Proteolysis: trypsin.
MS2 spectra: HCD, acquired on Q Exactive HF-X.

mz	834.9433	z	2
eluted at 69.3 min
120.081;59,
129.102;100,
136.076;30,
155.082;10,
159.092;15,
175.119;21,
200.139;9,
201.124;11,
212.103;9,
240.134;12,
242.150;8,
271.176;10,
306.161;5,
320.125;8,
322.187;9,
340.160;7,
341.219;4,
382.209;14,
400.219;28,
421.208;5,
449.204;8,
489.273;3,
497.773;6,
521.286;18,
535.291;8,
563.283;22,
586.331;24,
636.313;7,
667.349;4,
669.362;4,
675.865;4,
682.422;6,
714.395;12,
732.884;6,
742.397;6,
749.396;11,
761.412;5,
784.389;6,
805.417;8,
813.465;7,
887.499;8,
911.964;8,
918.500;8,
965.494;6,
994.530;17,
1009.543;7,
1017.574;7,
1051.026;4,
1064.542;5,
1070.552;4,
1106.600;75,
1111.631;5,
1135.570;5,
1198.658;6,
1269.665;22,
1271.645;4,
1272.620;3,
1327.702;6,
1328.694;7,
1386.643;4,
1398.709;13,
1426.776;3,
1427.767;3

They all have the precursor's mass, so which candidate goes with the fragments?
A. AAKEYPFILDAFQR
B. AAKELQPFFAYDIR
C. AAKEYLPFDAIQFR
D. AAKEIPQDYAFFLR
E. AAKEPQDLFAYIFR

A fits best.

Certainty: near certain
Peak annotations:
y9: 1106.600
imm F: 120.081
imm Y: 136.076
b4: 400.219
y10: 1269.665
b5: 563.283
y1: 175.119
y4: 521.286
b4-H2O: 382.209
y11: 1398.709
y6: 749.396
b3: 271.176
AK internal: 200.139
a5: 535.291
y5: 636.313
y8: 1009.543
KEY internal: 421.208
FILD internal: 489.273